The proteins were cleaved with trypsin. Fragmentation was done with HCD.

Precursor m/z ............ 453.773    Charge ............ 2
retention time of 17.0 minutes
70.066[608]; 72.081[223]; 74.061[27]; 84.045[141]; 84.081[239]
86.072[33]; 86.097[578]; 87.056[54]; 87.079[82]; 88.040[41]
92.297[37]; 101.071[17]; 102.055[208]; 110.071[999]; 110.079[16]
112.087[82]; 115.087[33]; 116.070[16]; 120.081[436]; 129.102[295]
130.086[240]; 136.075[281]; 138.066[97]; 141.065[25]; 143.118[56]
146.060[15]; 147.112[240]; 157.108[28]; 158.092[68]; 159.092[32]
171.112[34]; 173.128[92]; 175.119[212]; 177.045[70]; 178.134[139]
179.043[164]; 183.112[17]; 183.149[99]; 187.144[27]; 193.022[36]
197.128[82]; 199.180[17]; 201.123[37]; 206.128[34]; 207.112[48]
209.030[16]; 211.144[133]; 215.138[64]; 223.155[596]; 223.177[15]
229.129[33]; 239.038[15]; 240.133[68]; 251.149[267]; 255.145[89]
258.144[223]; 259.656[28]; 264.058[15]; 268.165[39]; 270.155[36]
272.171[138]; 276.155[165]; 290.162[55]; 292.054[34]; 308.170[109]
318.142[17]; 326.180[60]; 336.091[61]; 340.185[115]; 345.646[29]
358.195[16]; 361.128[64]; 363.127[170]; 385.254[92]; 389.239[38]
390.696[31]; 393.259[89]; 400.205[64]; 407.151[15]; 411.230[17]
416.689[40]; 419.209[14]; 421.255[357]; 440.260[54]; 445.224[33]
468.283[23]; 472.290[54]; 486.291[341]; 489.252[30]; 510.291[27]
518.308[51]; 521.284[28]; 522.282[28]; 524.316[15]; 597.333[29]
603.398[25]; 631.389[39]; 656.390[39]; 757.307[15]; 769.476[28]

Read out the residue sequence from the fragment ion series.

The precursor's neutral mass is 905.531 Da, given m/z 453.773 and charge 2+.

Beginning at water plus a proton (19.018), read the y ions from the C-terminus:
y1 147.112: +128.094 = K
y2 276.155: +129.043 = E
y3 389.239: +113.084 = L/I
y4 486.291: +97.052 = P
y6 656.390: +170.099 = perhaps A + V, or G + L/I (order unknown)
y7 769.476: +113.086 = L/I
What is left from the last y ion to MH+: 137.06 = H

b ladder (N-terminus first), start = proton (1.007):
b2 251.149: +250.142 = perhaps H + L/I (order unknown)
b3 308.170: +57.021 = G
b4 421.255: +113.085 = L/I
b5 518.308: +97.053 = P
b6 631.389: +113.081 = L/I
The last b ion falls 257.14 short of MH+ minus water, which corresponds to perhaps E + K, or R + T (order unknown)

Record: peptide HIGIPLEK, matched; mass 905.533 Da, calculated. Caveat: nothing in these steps tells L from I.

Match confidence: firm
Annotation: 70.066: imm. P, 84.045: imm. E-H2O, 84.081: imm. K-NH3, 86.097: imm. L/I, 102.055: imm. E, 110.071: imm. H, 129.102: y1-H2O, 130.086: y1-NH3, 143.118: internal IG-CO, 147.112: y1, 171.112: internal IG, 183.149: internal IP-CO, 211.144: internal IP, 223.155: a2, 251.149: b2, 258.144: y2-H2O, 259.656: b5++, 268.165: internal GIP, 276.155: y2, 290.162: b3-H2O, 308.170: b3, 340.185: internal PLE, 389.239: y3, 393.259: a4, 421.255: b4, 468.283: y4-H2O, 486.291: y4, 518.308: b5, 603.398: a6, 631.389: b6, 656.390: y6, 769.476: y7